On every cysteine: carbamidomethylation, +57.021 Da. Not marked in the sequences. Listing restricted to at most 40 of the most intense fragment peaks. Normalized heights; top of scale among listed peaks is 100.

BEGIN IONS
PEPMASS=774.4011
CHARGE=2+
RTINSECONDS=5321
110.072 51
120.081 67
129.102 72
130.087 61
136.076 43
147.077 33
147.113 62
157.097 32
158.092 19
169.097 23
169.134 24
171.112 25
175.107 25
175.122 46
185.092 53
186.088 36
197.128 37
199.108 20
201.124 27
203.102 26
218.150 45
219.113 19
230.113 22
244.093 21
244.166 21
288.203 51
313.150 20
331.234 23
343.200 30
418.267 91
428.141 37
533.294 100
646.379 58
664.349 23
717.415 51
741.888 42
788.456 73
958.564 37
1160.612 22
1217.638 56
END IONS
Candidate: TTQGSDGLAALN[Deamidated]SLAK
Match confidence: 0.99
Modified residues: deamidation on N12
Monoisotopic mass: 1546.7839 Da
Error: +2.4 ppm
Explained intensity: 63%
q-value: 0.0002
From protein: VWFA domain-containing protein (kola-4, Q9XUT9)
Ions assigned:
147.113: y1+
218.150: y2+
331.234: y3+
418.267: y4+
533.294: y5+
646.379: y6+
717.415: y7+
788.456: y8+
958.564: y10+
1160.612: y12+
1217.638: y13+
203.102: b2+
129.102: y1-H2O+
130.087: y1-NH3+
201.124: y2-NH3+
664.349: y14-H2O++
185.092: b2-H2O+
313.150: b3-H2O+
175.107: a2+
158.092: int(QG-CO)
171.112: int(GL)
186.088: int(QG)
230.113: int(TQ)

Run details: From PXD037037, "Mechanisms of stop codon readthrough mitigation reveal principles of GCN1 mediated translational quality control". Organisms in this study: Caenorhabditis elegans and Homo sapiens. The peptides come from proteins digested with trypsin. Instrument: Q Exactive HF, HCD.